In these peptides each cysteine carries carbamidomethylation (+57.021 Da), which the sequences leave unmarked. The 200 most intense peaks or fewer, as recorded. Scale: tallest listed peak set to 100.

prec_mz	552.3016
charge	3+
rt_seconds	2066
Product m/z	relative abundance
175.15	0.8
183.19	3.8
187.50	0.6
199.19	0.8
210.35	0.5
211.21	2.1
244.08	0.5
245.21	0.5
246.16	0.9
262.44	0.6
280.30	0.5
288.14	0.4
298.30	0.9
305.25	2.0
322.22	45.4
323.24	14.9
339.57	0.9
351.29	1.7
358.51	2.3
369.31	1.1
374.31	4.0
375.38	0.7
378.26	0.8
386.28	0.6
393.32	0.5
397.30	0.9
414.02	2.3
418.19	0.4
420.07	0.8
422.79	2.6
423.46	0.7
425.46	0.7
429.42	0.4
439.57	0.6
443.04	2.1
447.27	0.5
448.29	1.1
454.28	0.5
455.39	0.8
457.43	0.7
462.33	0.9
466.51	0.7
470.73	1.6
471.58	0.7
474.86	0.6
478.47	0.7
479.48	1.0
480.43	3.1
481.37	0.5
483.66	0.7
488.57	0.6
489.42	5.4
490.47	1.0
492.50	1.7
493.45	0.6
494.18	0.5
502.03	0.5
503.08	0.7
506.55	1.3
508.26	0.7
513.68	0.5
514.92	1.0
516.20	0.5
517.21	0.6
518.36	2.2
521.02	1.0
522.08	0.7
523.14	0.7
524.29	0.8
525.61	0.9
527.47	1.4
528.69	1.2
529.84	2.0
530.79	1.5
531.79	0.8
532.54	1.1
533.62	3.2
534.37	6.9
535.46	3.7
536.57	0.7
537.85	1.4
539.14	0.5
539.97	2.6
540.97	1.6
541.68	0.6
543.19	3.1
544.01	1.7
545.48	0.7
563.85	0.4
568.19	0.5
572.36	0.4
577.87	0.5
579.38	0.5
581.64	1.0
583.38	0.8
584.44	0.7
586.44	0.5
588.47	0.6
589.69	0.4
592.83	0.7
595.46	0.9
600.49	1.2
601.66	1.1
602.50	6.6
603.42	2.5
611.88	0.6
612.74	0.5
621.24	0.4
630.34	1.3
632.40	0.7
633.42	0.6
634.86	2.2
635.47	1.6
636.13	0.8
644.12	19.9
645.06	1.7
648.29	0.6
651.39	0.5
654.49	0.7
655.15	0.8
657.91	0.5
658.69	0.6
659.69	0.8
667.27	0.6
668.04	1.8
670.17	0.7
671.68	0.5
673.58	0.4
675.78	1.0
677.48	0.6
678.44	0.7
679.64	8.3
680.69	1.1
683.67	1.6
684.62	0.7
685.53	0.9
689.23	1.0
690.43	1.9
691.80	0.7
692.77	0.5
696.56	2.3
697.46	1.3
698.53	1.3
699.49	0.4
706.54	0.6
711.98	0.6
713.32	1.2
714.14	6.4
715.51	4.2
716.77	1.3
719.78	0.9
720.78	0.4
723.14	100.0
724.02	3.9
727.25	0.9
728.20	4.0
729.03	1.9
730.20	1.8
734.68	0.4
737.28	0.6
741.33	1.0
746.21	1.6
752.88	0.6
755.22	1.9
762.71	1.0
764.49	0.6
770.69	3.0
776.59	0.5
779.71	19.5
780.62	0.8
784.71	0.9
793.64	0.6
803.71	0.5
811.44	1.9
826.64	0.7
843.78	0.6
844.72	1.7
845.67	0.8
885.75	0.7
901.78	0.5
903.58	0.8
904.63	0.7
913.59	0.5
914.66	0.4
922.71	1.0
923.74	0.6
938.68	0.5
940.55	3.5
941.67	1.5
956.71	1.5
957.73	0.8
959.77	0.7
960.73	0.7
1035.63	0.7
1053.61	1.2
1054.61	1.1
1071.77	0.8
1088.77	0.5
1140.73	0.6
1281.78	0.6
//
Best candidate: PLSAPTEDELIDKVK (prob. 0.99)
Modifications: none
Elemental formula: C73H123N17O26
Monoisotopic mass: 1653.8825 Da
Error: +0.3 ppm
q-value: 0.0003
From protein: UPF0741 protein YwzC (ywzC, O32280)
Organism: Bacillus subtilis
Precursor neutral mass: 1653.883 Da
Order not shown by the fragments: P5-E7, K13-K15
Fragment annotation: a2 183.19 | b2 211.21 | y6++ 358.51 | y3 374.31 | y3 13C 375.38 | y7-H2O++ 414.02 | y7++ 422.79 | y8++ 480.43 | y4 489.42 | y4 13C 490.47 | b10-H2O++ 518.36 | y5 602.50 | y5 13C 603.42 | y11++ 644.12 | y12++ 679.64 | y13-H2O++ 714.14 | y6 715.51 | y13++ 723.14 | y14-H2O++ 770.69 | y14++ 779.71 | b9 940.55 | b9 13C 941.67

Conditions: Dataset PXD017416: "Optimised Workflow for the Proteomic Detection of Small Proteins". The sample was prepared from Bacillus subtilis subsp. subtilis str. 168. Sample details: strain: 168 trp+; material: cells (intracellular proteins); extract: Arg-C digest; method: LTQ Orbitrap Elite, CID. Fragmentation: CID. Fragment tolerance: 0.5 m/z.